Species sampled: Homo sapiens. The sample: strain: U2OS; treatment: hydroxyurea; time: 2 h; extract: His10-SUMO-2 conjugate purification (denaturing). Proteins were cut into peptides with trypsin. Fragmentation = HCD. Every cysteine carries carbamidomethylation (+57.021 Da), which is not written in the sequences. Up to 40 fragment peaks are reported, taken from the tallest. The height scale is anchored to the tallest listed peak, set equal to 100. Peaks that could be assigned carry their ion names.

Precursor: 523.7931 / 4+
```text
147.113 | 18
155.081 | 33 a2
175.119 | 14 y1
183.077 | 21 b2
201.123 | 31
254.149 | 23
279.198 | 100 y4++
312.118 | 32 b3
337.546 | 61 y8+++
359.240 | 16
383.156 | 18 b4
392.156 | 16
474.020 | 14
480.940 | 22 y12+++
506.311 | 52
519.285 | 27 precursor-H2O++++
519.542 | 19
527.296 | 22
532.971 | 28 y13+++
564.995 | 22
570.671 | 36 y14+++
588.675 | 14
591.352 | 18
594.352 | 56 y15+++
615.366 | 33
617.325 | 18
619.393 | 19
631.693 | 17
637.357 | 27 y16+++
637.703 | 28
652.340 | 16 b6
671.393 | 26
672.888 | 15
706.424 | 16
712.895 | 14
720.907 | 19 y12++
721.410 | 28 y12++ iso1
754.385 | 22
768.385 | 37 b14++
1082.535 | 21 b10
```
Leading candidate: (pyro)-QAEALRPFGEAPRELRLR
P(correct): 0.90
Modifications: cyclisation to pyroglutamate on the N-terminus | Monoisotopic mass: 2091.1338 Da | Intensity explained: 56% | Backbone bonds with an ion: 8 of 17 | Residues whose order the peaks leave open: Q1-A2, P7-E10, A11-E14, L15-L17